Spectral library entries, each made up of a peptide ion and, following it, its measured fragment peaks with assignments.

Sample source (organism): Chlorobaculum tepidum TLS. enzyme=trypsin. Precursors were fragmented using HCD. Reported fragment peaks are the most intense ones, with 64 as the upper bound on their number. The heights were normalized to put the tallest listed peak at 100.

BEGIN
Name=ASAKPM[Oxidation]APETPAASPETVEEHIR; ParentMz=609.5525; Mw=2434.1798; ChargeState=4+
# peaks
185.092 = 16
199.108 = 21
199.180 = 33
200.139 = 12
212.139 = 11
216.133 = 9
227.103 = 32
227.175 = 32
240.134 = 26 <int(PAA)>
245.095 = 9
262.140 = 9
282.109 = 14
282.145 = 10
309.157 = 11
310.140 = 15 <int(PET-H2O)>
316.133 = 19 <int(PM[Oxidation]A)>
327.166 = 23 <int(PAAS)>
328.151 = 23 <int(PET)>
355.071 = 59
425.262 = 21 <y3>
444.225 = 12 <int(AKPM[Oxidation])>
542.230 = 11 <int(PM[Oxidation]APE)>
546.279 = 17 <y9-H2O++>
554.307 = 26 <y4>
555.284 = 56 <y9++>
555.365 = 10
587.822 = 13
595.837 = 68
598.800 = 15 <y10++>
602.297 = 15 <b6>
612.385 = 15
634.320 = 9 <y11++>
673.335 = 46 <b7>
683.348 = 62 <y5>
718.364 = 25 <y13++>
743.412 = 10
775.448 = 12
779.940 = 13
782.417 = 30 <y6>
815.358 = 16
832.467 = 16
836.963 = 10
850.958 = 17
879.354 = 30
879.462 = 15
883.465 = 41 <y7>
899.432 = 23 <b9>
928.439 = 25
933.518 = 21
943.461 = 27
961.514 = 38
992.439 = 37
1000.482 = 11 <b10>
1012.508 = 22 <y8>
1018.543 = 13
1019.564 = 13
1034.574 = 9
1035.565 = 15
1061.575 = 11
1062.562 = 26
1079.587 = 100
1109.562 = 89 <y9>
1196.595 = 27 <y10>
1267.630 = 17 <y11>
END
Match confidence: 0.99

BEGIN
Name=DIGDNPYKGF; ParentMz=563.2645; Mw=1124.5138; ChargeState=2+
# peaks
183.113 = 7
185.129 = 3
186.087 = 5
187.144 = 2
197.128 = 6
199.181 = 3
200.139 = 2
201.112 = 3
201.123 = 100 <a2>
201.134 = 3
215.139 = 15
223.108 = 5 <y2>
225.123 = 4
229.118 = 13 <b2>
233.128 = 5 <int(PY-CO)>
235.109 = 2
240.135 = 2
243.134 = 2
248.160 = 3
249.164 = 4
261.124 = 8 <int(PY)>
287.099 = 5 <int(GDN)>
292.165 = 4 <int(YK)>
300.156 = 2
340.151 = 4
347.229 = 3
351.203 = 16 <y3>
360.195 = 3
367.125 = 3
375.166 = 3 <int(NPY)>
378.130 = 3
378.695 = 3
379.133 = 6
384.151 = 5 <int(GDNP)>
389.218 = 12 <int(PYK)>
401.167 = 2 <b4>
410.165 = 2
410.694 = 12
446.240 = 2 <int(PYKG)>
470.187 = 3
475.003 = 2
484.288 = 5
499.297 = 2
514.266 = 3 <y4>
519.220 = 5
530.188 = 5
530.258 = 4
530.799 = 2
531.298 = 5
545.278 = 4
546.258 = 3
583.357 = 3
611.319 = 16 <y5>
623.311 = 2
654.393 = 10
725.361 = 5 <y6>
732.331 = 4
756.383 = 3
767.475 = 3
820.379 = 4
879.399 = 2 <y8-H2O>
882.501 = 8
897.407 = 18 <y8>
897.493 = 2
END
Match confidence: 0.99